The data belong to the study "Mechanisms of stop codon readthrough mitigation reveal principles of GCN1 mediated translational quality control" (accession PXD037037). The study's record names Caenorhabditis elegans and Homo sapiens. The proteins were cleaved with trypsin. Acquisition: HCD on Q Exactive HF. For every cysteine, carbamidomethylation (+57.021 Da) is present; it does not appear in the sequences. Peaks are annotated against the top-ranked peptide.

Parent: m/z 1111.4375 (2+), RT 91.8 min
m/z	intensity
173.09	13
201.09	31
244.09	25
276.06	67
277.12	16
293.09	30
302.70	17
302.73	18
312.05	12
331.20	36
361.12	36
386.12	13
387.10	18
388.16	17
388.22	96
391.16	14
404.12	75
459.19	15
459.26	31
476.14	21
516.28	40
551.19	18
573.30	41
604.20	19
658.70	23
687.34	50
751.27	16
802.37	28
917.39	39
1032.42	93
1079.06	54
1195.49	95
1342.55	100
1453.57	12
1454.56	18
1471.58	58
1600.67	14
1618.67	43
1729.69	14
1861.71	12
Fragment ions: 331.20 is y3, 388.22 is y4, 459.26 is y5, 516.28 is y6, 573.30 is y7, 687.34 is y8, 802.37 is y9, 917.39 is y10, 1032.42 is y11, 1195.49 is y12, 1342.55 is y13, 1471.58 is y14, 1618.67 is y15, 201.09 is b2, 361.12 is b3, 476.14 is b4, 604.20 is b5, 751.27 is b6, 1454.56 is y14-17, 1600.67 is y15-18, 1729.69 is y16-17, 173.09 is a2, 244.09 is int. DQ, 276.06 is int. CD, 277.12 is int. FE, 404.12 is int. CDQ, 551.19 is int. CDQF
Rank 1: AECDQFEFYDDDNGGAGPSK - almost certain, 99%
Formula: C93H128N24O38S
Precursor error: +2.8 ppm
Share of listed intensity explained: 82%
Bonds covered: 16 of 19
Protein match: Fibrinogen C-terminal domain-containing protein (C49C8.5, Q18705)
Location: 349-368
Organism: Caenorhabditis elegans
Observed mass: 2220.860 Da
Order taken from the database: A1-E2, P18-K20